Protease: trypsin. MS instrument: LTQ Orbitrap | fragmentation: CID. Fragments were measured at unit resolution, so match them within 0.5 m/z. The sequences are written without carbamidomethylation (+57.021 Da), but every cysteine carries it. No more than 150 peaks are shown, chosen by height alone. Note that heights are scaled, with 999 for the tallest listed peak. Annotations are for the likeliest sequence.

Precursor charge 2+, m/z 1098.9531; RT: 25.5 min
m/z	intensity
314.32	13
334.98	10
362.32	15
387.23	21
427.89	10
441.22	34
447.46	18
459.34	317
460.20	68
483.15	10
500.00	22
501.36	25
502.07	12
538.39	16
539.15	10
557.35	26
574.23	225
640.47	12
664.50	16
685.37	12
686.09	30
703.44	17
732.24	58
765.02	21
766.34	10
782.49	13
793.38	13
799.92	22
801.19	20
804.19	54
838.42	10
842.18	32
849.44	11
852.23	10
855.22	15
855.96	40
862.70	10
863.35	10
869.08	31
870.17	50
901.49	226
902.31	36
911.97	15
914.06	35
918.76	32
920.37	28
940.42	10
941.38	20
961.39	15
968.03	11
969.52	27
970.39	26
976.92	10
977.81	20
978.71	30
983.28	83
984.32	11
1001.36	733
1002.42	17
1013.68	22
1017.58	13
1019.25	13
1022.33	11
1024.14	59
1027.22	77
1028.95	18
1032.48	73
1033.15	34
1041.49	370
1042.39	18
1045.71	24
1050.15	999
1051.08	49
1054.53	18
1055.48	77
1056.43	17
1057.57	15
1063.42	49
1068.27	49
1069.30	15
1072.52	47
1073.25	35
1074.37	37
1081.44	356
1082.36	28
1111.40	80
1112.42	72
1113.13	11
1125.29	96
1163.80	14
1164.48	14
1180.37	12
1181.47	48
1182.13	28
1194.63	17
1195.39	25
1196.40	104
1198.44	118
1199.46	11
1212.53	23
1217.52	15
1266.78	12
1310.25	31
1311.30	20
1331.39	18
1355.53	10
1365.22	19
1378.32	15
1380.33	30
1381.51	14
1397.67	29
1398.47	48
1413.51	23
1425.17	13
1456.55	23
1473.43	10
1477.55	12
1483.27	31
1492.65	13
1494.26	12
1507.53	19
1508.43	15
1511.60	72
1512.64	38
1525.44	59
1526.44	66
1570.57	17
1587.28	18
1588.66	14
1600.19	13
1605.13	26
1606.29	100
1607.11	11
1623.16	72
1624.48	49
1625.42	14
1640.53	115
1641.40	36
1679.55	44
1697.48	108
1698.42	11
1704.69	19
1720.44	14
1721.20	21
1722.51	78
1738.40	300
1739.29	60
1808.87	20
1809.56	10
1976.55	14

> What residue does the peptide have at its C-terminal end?
Lysine, i.e. K.

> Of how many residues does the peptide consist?
A total of 20 residues.

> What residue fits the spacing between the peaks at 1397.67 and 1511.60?
A difference of 113.93 is observed; it matches asparagine (N), residue mass 114.04.

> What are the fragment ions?
ion	m/z
y4	459.34
y5	574.23
y7	804.19
y8	901.49
y9	1068.27
y10	1125.29
y11	1196.40
y13	1397.67
y14	1511.60
y16	1697.48
b4	500.00
b9	1001.36
b10	1072.52
b16	1738.40
y4-H2O	441.22
y10-H3PO4	1027.22
y12-H3PO4	1212.53
y14-H3PO4	1413.51
y16-H2O	1679.55
b8-NH3	870.17
b9-H2O	983.28
b10-NH3	1055.48
b11-H2O	1111.40
b12-H3PO4	1198.44
b15-H3PO4	1525.44
b15-NH3	1606.29
y15 or b16-H3PO4	1640.53
p-H3PO4++	1050.15
y4 M+1	460.20
y8 M+1	902.31
b9 M+1	1002.42
b10-NH3 M+1	1056.43
y9 M+1	1069.30
b12-H3PO4 M+1	1199.46
y14 M+1	1512.64
b15-H3PO4 M+1	1526.44
b15-NH3 M+1	1607.11
y16 M+1	1698.42
b16 M+1	1739.29

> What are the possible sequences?
LQEEGENSNAGS(+79.97)PTEDPSQK
Conf.: firm
Lower-ranked matches: none found

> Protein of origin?
Androgen receptor (Ar, P19091), residues 619 to 638.

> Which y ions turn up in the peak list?
y4, y5, y7, y8, y9, y10, y11, y13, y14 and y16.

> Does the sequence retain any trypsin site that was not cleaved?
None present.

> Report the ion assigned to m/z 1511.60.
The peak at m/z 1511.60 belongs to y14, i.e. the last 14 residues (NSNAGSPTEDPSQK), charge 1+.